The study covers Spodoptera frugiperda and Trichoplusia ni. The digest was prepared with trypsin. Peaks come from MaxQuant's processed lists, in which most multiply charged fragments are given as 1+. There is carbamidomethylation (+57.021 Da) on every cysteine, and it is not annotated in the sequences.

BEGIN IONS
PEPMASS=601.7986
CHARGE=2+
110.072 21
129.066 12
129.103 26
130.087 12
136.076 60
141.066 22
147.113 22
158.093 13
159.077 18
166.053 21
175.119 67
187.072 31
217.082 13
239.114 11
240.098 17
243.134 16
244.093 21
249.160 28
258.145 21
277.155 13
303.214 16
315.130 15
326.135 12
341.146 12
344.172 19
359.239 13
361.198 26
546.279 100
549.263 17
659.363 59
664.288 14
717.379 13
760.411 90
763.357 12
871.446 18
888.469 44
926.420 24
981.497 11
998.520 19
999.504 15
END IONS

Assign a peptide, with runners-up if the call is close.
ADQQTLGQWR
Estimated confidence: 99%

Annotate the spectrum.
y4 = 546.279, y6 = 760.411, y1 = 175.119, y5 = 659.363, y7 = 888.469, b2 = 187.072, y2 = 361.198, int. DQ = 244.093, y2-NH3 = 344.172, y8-H2O = 998.520, y7-NH3 = 871.446, a2 = 159.077, b3 = 315.130, y8-NH3 = 999.504, y1-NH3 = 158.093

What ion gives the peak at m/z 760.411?
m/z 760.411 represents y6, namely the last 6 residues (TLGQWR), charge 1+.